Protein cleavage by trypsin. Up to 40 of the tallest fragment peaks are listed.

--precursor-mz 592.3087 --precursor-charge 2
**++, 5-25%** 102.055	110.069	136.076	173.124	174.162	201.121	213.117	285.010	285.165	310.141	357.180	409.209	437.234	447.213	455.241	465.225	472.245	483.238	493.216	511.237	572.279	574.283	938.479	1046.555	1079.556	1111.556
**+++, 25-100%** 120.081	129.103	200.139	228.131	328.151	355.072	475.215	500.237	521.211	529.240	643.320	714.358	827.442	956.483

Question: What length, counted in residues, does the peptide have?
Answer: Residues: 10.

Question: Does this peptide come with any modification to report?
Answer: None.

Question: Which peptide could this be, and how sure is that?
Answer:
#1 NLELAAYFSR (0.99)

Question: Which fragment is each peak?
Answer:
- imm E, 102.055
- imm F, 120.081
- imm Y, 136.076
- a2, 200.139
- b2, 228.131
- b3, 357.180
- y4, 572.279
- y5, 643.320
- y6, 714.358
- y7, 827.442
- y8-H2O, 938.479
- y8, 956.483

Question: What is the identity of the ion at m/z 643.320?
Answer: m/z 643.320 is assigned as y5, that is, the last 5 residues (AYFSR), charge 1+.